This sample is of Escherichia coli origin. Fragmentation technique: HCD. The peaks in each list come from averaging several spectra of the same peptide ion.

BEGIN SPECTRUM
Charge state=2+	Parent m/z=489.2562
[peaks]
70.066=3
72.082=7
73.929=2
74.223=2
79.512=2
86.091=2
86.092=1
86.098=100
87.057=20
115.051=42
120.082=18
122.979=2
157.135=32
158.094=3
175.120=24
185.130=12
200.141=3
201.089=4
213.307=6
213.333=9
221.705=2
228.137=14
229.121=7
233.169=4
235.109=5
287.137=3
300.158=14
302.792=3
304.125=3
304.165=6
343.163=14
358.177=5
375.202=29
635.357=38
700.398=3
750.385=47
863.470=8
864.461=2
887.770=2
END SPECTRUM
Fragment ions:
  175.120 y(1) +R
  304.165 y(2) +E
  375.202 y(3) +A
  635.357 y(5) +FI
  750.385 y(6) +D
  863.470 y(7) +L
  115.051 b(1) +[Carbamyl]-A
  228.137 b(2) +L
  343.163 b(3) +D
  158.094 y(1)-NH3
  287.137 y(2)-NH3
  358.177 y(3)-NH3
  87.057 a(1)
  200.141 a(2)
  157.135 internal IA-CO
  185.130 internal IA
  201.089 internal AE
  229.121 internal LD
  86.098 imm(L/I)
  120.082 imm(F)
  864.461 y(7) isotope
Top candidate: [Carbamyl]-ALDFIAER (0.99)
PTMs: carbamylation on the N-terminus | Cleavages seen: 6 of 7 | Source protein: Glutamate--tRNA ligase (gltX, P04805) | Residues: 460-467 | Species: Escherichia coli | Order not shown by the fragments: F4-I5